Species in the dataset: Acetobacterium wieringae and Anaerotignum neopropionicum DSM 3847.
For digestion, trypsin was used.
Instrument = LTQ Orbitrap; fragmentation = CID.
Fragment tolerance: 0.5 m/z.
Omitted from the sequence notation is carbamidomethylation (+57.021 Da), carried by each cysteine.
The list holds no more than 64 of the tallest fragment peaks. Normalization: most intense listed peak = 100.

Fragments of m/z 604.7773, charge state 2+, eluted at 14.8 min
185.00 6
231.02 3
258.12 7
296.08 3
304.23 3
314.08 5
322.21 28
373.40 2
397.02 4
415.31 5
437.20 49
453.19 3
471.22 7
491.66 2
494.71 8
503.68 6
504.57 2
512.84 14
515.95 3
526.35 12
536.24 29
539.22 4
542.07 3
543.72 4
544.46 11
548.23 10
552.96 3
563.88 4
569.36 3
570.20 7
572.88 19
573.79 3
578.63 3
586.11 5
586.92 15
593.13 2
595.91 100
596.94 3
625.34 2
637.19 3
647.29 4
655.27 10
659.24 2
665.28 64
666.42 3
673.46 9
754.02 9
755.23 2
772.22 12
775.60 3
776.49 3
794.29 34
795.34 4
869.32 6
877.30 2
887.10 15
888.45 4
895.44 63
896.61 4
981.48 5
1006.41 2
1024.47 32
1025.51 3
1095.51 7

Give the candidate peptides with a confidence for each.
LAETEEVDM(+15.99)R (confidence 0.99)

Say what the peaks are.
mz,ion
322.21,y2
437.20,y3
536.24,y4
665.28,y5
794.29,y6
895.44,y7
1024.47,y8
512.84,y8^2
1095.51,y9
548.23,y9^2
314.08,b3
415.31,b4
544.46,b5
673.46,b6
304.23,y2-H2O
647.29,y5-H2O
526.35,b5-H2O
655.27,b6-H2O
869.32,b8-H2O
595.91,parent-H2O^2
666.42,y5+i
795.34,y6+i
896.61,y7+i
1025.51,y8+i

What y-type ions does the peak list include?
y2, y3, y4, y5, y6, y7, y8 and y9.

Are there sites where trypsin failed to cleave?
Zero missed sites.